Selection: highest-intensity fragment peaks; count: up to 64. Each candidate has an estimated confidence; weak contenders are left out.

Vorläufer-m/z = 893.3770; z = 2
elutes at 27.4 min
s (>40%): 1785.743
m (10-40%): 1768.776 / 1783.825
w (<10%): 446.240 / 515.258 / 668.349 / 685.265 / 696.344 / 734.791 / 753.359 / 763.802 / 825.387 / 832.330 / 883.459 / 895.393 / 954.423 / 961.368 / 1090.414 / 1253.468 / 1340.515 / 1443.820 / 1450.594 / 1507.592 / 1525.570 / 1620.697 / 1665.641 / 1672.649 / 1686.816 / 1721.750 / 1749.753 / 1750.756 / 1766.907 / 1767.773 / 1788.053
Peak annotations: y5 = 685.265, y6 = 832.330, y7 = 961.368, y8 = 1090.414, y9 = 1253.468, y10 = 1340.515, y11²⁺ = 734.791, y12 = 1525.570, y13 = 1672.649, b4 = 446.240, b6 = 696.344, b7 = 825.387, b8 = 954.423, b13 = 1620.697, y12-H2O = 1507.592, b5-H2O = 515.258, a6 = 668.349, precursor = 1785.743
Best candidate: LFGQSYEEFM[Oxidation]DKEM[Oxidation] (99%)
Precursor mass error: +6.8 ppm | Precursor neutral mass: 1784.739 Da

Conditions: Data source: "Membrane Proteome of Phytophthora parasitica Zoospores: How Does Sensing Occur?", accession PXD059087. This one is from Phytophthora nicotianae. Experimental condition: material: zoospore flagella membrane fraction; time: zoospore stage; medium: V8 liquid medium, then 2% water agar for 7 days, zoospores released in water; extract: membrane-enriched (Mem-PER), SDS-PAGE gel band in-gel tryptic digest. The protein sample was treated with trypsin for digestion. For these measurements the instrument was timsTOF Pro.